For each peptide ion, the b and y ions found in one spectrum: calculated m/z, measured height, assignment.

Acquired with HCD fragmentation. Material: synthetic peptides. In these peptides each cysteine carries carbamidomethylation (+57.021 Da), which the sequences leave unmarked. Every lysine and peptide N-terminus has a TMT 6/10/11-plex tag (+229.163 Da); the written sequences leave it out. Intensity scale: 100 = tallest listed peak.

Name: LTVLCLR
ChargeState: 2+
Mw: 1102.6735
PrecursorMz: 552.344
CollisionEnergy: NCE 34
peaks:
175.1190 84 y1,
288.2030 14 y2,
343.2543 48 b1,
444.3019 27 b2,
448.2337 6 y3,
543.3704 76 b3,
561.3177 20 y4,
656.4544 98 b4,
660.3862 23 y5,
761.4338 100 y6,
816.4851 85 b5,
929.5692 23 b6
$$$$

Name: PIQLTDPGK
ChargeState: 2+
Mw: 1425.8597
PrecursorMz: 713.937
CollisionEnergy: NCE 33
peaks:
327.2230 1 b1,
376.2757 9 y1,
433.2972 2 y2,
440.3070 13 b2,
530.3500 100 y3,
568.3656 15 b3,
645.3769 4 y4,
681.4497 7 b4,
746.4246 5 y5,
782.4974 4 b5,
859.5087 4 y6,
897.5243 33 b6,
987.5672 2 y7
$$$$

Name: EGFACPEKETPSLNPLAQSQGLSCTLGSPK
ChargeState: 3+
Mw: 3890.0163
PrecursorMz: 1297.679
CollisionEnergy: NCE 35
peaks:
359.2128 8 b1,
376.2757 8 y1,
416.2343 3 b2,
473.3285 71 y2,
560.3605 14 y3,
563.3027 9 b3,
617.3820 37 y4,
634.3398 10 b4,
688.8739 2 y11++,
689.3655 6 b8++,
730.4661 14 y5,
753.8868 22 b9++,
794.3704 17 b5,
796.4192 1 y13++,
804.4106 31 b10++,
831.5137 13 y6,
896.4530 22 b12++,
937.0062 7 y16++,
952.9951 21 b13++,
991.5444 16 y7,
1010.0165 100 b14++,
1020.4658 8 b7,
1058.5428 15 b15++,
1078.5764 32 y8,
1115.0850 28 b16++,
1142.6121 3 y20++,
1150.6035 21 b17++,
1191.6605 8 y9,
1214.6328 14 b18++,
1248.6819 27 y10,
1257.6572 2 y22++,
1258.1488 6 b19++,
1322.1781 6 b20++,
1350.6888 7 b21++,
1376.7405 7 y11,
1377.7236 6 b8,
1407.2308 4 b22++,
1450.7468 3 b23++,
1463.7726 16 y12,
1506.7662 8 b9,
1549.3339 1 y25++,
1591.8312 6 y13,
1607.8140 9 b10,
1629.3491 2 y26++,
1662.8683 6 y14,
1873.0050 3 y16,
1904.9828 2 b13
$$$$

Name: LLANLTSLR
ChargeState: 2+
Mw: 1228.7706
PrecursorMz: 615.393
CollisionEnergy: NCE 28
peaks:
175.1190 85 y1,
288.2030 11 y2,
343.2543 100 b1,
456.3383 45 b2,
476.2827 7 y4,
527.3754 17 b3,
589.3668 11 y5,
641.4184 26 b4,
703.4097 19 y6,
754.5024 26 b5,
774.4468 39 y7,
855.5501 24 b6,
887.5309 73 y8,
942.5822 28 b7,
1055.6663 20 b8
$$$$

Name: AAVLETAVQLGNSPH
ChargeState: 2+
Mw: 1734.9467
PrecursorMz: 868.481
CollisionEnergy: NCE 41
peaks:
156.0768 100 y1,
253.1295 55 y2,
301.2073 28 b1,
340.1616 6 y3,
372.2444 51 b2,
454.2045 2 y4,
471.3128 66 b3,
511.2259 5 y5,
584.3969 37 b4,
624.3100 2 y6,
713.4395 49 b5,
814.4872 35 b6,
885.5243 32 b7,
984.5927 15 b8,
1112.6512 5 b9,
1580.8845 2 b14
$$$$

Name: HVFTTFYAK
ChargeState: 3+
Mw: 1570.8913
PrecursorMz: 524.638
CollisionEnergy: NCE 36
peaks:
184.1182 2 b1++,
233.6524 6 b2++,
305.6917 1 y3++,
307.1866 13 b3++,
357.7104 7 b4++,
367.2291 51 b1,
376.2757 49 y1,
408.2343 3 b5++,
447.3128 100 y2,
466.2975 63 b2,
610.3762 68 y3,
613.3660 25 b3,
714.4136 11 b4,
757.4446 18 y4,
815.4613 11 b5,
858.4922 5 y5,
959.5400 2 y6,
962.5297 4 b6
$$$$

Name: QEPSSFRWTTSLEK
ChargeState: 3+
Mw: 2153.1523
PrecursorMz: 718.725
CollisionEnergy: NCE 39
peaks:
120.0811 25 imm F,
358.2288 75 b1,
376.2757 83 y1,
487.2714 100 b2,
505.3183 46 y2,
531.2825 28 b7++,
618.4024 27 y3,
625.3588 4 y8++,
671.3562 17 b4,
698.8929 5 y9++,
705.4344 36 y4,
725.3698 3 b10++,
742.4089 8 y10++,
758.3882 25 b5,
768.8859 5 b11++,
806.4821 29 y5,
825.4279 13 b12++,
834.4514 72 y12++,
889.9492 13 b13++,
898.9727 26 y13++,
905.4566 11 b6,
907.5298 27 y6,
1093.6091 17 y7
$$$$